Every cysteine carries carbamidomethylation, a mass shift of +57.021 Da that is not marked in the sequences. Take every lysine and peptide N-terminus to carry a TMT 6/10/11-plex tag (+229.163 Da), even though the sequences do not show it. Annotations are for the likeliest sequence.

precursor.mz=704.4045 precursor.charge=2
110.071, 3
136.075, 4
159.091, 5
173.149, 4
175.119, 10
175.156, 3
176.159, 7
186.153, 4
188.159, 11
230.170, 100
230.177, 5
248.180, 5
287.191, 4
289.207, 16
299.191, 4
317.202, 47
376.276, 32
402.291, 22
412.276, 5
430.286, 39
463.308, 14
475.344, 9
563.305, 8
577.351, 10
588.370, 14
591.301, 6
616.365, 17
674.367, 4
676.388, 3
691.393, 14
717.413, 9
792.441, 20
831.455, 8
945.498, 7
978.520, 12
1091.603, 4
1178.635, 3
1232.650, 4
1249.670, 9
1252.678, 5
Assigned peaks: imm W at 159.091, intact tag at 230.170, a1 at 289.207, b1 at 317.202, y1 at 376.276, a2 at 402.291, b2-H2O at 412.276, b2 at 430.286, y2 at 463.308, y3 at 577.351, a3 at 588.370, b3 at 616.365, y4-NH3 at 674.367, y4 at 691.393, b4 at 717.413, y5 at 792.441, b5 at 831.455, b6 at 945.498, y6 at 978.520, y7 at 1091.603
Matches:
#1 SLWTNNSK (0.99)
Mods: only the fixed ones
Calculated mass: 1406.7924 Da
Precursor mass error: +1.5 ppm
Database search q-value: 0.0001
Precursor neutral mass: 1406.794 Da

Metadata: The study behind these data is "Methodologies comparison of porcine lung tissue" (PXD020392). Species sampled: Sus scrofa domesticus. Sample details: material: lung tissue; tmt mix: control and hydrogen sulfide inhalation lung samples; fraction: fraction 4. The peptides result from digestion with trypsin. The mass spectrometer used was Orbitrap Fusion Lumos, with HCD as the fragmentation method.